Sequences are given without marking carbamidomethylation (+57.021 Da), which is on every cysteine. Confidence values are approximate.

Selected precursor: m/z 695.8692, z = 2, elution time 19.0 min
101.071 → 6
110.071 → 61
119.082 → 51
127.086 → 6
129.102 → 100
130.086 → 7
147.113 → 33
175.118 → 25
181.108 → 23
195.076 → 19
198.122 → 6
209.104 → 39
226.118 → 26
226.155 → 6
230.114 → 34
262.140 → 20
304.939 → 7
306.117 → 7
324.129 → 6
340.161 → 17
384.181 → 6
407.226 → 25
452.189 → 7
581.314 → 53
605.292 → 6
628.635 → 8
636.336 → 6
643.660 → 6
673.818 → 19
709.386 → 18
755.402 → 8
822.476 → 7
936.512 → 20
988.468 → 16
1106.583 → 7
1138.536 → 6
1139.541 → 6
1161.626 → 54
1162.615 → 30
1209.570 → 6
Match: TQPQNLSSKPYK - secure
Mods: none
Share of listed intensity explained: 47%
Cleavages seen: 6 of 11
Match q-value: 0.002
Taxon: Dreissena polymorpha
Precursor neutral mass: 1389.724 Da
Identified fragments: y1 +K at 147.113, y3 +PY at 407.226, y6 +SSK at 709.386, y7 +L at 822.476, y8 +N at 936.512, y10 +PQ at 1161.626, y10²⁺ at 581.314, b2 +TQ at 230.114, y1-H2O at 129.102, y1-NH3 at 130.086, y11-H2O²⁺ at 636.336, internal PQN at 340.161, Q immonium at 101.071

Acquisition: The material is from Dreissena polymorpha. The proteins had been digested by trypsin. Mass spectrometer used: Q Exactive.